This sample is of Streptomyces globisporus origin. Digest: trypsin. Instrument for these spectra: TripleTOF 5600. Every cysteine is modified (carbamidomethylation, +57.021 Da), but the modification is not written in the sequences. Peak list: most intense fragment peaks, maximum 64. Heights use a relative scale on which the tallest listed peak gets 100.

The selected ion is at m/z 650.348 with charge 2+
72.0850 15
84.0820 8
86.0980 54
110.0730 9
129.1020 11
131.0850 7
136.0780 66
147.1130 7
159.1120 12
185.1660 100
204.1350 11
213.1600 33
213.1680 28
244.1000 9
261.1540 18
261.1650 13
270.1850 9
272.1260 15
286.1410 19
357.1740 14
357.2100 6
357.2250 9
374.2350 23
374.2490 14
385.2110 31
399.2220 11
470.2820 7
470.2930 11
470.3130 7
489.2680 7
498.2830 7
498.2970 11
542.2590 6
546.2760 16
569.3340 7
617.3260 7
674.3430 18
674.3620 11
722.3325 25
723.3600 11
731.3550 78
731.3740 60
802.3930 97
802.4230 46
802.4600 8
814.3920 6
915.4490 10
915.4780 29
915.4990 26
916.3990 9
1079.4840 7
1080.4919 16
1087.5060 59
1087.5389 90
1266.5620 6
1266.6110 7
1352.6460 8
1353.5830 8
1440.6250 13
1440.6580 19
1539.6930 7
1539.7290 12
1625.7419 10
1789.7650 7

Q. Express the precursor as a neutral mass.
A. 1298.681 Da, obtained as 2 × (m/z − 1.00728).

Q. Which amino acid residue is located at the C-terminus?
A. Lysine (K).

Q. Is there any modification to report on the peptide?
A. The answer is no.

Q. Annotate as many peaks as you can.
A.
mz,ion
185.17,a2+
802.39,y10+
1087.54,y13+
731.37,y9+
86.10,L/I immonium
213.16,b2+
385.21,b4+
915.50,y11+
374.24,y4+
286.14,internal GDI
674.34,y8+
261.15,y3+
272.13,internal VGD
129.10,y1-H2O+
204.14,y2+
498.30,b5+
270.19,b3+
84.08,K-NH3 immonium
569.33,b6+
617.33,y7+
147.11,y1+
489.27,y5+
357.21,y4-NH3+

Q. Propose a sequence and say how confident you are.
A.
- LVGDIAGGAGDLGGK [confident]

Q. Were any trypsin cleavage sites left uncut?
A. It has none.

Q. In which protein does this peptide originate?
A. M48 family metallopeptidase (ID875_01690, A0A927GLP8), residues 318 to 332; number of other genes with the same peptide: 2.

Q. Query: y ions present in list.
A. y1, y2, y3, y4, y5, y7, y8, y9, y10, y11 and y13.

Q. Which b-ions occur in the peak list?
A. b2, b3, b4, b5 and b6.